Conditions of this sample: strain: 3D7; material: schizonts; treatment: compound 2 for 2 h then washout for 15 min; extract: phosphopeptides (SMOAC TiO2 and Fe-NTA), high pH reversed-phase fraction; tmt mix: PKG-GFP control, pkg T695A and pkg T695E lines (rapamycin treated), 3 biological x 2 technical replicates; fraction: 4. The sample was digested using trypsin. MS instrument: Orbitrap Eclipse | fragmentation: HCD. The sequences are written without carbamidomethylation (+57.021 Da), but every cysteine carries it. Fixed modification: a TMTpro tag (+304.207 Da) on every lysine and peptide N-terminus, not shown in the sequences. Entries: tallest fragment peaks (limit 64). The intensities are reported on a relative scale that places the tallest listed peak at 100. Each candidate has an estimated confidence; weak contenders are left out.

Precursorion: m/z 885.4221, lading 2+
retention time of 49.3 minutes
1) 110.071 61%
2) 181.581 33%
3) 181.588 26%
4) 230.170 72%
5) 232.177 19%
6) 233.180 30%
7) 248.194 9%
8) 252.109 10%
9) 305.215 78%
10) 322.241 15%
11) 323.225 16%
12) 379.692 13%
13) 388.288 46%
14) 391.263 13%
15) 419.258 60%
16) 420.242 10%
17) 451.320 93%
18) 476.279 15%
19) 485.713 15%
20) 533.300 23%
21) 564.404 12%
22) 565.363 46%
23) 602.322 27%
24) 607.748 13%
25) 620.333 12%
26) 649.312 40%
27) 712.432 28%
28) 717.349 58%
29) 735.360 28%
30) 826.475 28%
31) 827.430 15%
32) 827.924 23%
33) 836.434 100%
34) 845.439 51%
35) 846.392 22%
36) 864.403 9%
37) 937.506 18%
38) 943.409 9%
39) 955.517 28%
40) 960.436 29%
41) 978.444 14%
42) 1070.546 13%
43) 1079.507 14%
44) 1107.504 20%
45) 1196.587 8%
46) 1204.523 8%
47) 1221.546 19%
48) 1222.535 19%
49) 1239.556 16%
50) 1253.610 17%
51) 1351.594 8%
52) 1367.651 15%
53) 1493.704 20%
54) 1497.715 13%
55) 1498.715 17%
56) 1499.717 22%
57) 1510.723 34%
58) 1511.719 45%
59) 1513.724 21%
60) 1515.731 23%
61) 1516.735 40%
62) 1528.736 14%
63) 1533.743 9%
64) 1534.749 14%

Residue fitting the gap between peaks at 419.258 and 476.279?
With a residue mass of 57.021, glycine (G) matches the gap of 57.021.

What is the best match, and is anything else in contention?
NGGS(+79.97)DENFNK (99%)

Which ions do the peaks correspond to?
836.434 (parent-H3PO4^2+), 451.320 (y1), 305.215 (tag ion), 419.258 (b1), 717.349 (b5-H3PO4), 565.363 (y2), 960.436 (b7-H3PO4), 712.432 (y3), 826.475 (y4), 955.517 (y5), 602.322 (b4-H3PO4), 533.300 (b3), 846.392 (b6-H3PO4), 1107.504 (b8-H3PO4), 1221.546 (b9-H3PO4), 937.506 (y5-H2O), 1253.610 (y9-H3PO4), 476.279 (b2), 1070.546 (y6), 391.263 (a1), 1351.594 (y9), 1196.587 (y8-H3PO4)

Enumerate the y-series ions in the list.
y1, y2, y3, y4, y5, y6 and y9.

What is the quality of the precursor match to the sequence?
The computed m/z is 885.4212; the error is therefore +1.0 ppm.

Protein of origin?
Serine/threonine protein kinase, putative (PF3D7_1356800, Q8IDD4), residues 2283 to 2292.